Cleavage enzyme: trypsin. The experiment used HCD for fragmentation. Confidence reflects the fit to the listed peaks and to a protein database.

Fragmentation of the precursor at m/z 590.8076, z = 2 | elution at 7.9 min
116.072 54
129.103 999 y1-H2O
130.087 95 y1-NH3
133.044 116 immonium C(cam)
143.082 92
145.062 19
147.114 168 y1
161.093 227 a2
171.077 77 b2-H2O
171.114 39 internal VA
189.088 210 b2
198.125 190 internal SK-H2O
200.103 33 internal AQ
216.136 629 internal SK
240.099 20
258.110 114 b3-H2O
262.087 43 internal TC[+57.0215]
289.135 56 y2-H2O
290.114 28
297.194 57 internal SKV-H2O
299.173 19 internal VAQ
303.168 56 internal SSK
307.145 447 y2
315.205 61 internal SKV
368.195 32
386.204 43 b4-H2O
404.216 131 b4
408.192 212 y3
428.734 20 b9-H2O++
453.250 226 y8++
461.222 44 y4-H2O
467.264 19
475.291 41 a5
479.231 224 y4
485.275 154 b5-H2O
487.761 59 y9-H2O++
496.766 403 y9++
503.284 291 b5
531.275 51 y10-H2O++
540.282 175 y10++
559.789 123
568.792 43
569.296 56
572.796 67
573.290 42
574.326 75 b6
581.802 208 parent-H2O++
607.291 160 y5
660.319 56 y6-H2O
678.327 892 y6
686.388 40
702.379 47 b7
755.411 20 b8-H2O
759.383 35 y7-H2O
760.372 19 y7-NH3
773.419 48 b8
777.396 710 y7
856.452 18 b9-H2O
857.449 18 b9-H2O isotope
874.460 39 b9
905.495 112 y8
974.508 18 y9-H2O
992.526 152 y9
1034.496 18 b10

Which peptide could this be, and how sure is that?
1) TSSKVAQATC[+57.0215]K (prob. 99%)

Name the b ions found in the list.
b2, b4, b5, b6, b7, b8, b9 and b10.

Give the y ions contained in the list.
y1, y2, y3, y4, y5, y6, y7, y8, y9 and y10.